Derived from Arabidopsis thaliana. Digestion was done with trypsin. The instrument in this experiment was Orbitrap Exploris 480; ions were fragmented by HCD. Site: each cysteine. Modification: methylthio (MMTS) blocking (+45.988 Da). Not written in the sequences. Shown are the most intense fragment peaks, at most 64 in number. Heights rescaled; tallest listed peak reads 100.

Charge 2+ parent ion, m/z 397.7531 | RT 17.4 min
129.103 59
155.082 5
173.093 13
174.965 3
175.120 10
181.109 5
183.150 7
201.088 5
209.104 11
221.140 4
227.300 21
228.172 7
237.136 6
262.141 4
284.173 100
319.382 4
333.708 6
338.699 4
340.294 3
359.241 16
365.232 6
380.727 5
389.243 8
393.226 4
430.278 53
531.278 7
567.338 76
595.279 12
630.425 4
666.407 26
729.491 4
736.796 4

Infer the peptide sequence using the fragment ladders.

Precursor at m/z 397.7531 and 2+, hence neutral mass 793.492 Da.

The y ions, taken from the C-terminus, build up from water plus a proton (19.018):
y1 175.120: +156.102 = R
y3 359.241: +184.121 = perhaps A + L/I (order unknown)
y4 430.278: +71.037 = A
y5 567.338: +137.060 = H
y6 666.407: +99.069 = V
The whole peptide (MH+) lies 128.09 above the last y ion, matching K

b ions: N-terminus first, starting mass one proton (1.007):
b2 228.172: +227.165 = perhaps K + V (order unknown)
b3 365.232: +137.060 = H

Reading, N- to C-terminus: KVHA[gap 184.121]R (unresolved stretches are given as masses).

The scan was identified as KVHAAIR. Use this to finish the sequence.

- AI: calculated 184.121, observed 184.121
The whole peptide comes to 793.492 Da, against 793.492 measured.

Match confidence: 0.99
Peak labels: 175.120 y1, 359.241 y3, 430.278 y4, 567.338 y5, 284.173 y5^2, 666.407 y6, 333.708 y6^2, 228.172 b2, 365.232 b3, 389.243 precursor-NH3^2, 181.109 internal-HA-CO, 209.104 internal-HA, 237.136 internal-VH, 393.226 internal-HAAI